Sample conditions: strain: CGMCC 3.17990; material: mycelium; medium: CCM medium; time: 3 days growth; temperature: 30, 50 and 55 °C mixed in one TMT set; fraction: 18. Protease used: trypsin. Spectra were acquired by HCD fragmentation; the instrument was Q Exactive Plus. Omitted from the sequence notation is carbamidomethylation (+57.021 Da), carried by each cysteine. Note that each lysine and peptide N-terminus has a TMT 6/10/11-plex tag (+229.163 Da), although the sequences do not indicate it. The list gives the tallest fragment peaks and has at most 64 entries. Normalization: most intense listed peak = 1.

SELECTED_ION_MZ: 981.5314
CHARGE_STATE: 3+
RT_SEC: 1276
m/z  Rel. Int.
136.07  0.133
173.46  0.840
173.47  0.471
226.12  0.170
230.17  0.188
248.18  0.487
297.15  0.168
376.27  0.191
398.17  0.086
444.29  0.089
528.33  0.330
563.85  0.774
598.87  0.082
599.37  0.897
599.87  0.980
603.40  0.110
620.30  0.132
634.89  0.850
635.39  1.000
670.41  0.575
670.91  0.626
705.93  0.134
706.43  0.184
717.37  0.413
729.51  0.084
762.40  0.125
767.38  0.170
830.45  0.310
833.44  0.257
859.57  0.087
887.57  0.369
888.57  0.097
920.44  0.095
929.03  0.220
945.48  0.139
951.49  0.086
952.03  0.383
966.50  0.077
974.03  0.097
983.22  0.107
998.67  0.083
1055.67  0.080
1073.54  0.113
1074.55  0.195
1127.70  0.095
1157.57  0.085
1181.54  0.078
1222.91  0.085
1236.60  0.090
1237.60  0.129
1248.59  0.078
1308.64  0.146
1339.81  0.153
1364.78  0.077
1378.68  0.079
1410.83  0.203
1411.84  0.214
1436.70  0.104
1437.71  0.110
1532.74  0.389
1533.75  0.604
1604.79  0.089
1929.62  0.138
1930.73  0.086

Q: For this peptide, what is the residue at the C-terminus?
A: It is arginine (R).

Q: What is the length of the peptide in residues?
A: It contains 26 residues.

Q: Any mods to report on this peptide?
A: No modification to report.

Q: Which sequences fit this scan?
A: {"KAASAPAAAAAAPGAAYQDIPISNMR": "99%"}

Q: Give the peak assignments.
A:
ion	m/z
y6	717.37
y7	830.45
y8	945.48
y9	1073.54
y10	1236.60
y12	1378.68
y14	1532.74
b3	729.51
b5	887.57
b5^2	444.29
b7	1055.67
b7^2	528.33
b8^2	563.85
b9^2	599.37
b10^2	634.89
b11	1339.81
b11^2	670.41
b12	1410.83
b12^2	705.93
a5	859.57
APG internal	226.12
AAPG internal	297.15
immonium Y	136.07
intact tag	230.17
b9^2 isotope	599.87
b10^2 isotope	635.39
b11^2 isotope	670.91
b12^2 isotope	706.43
y10 isotope	1237.60
b12 isotope	1411.84
y14 isotope	1533.75

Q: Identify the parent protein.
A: Dihydrolipoyllysine-residue acetyltransferase component of pyruvate dehydrogenase complex, mitochondrial (CTHT_0032020, G0S4X6, Chaetomium thermophilum), residues 212 to 237.

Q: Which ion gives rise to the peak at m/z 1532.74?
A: Ion y14 is the peak at m/z 1532.74: the last 14 residues (PGAAYQDIPISNMR), charge 1+.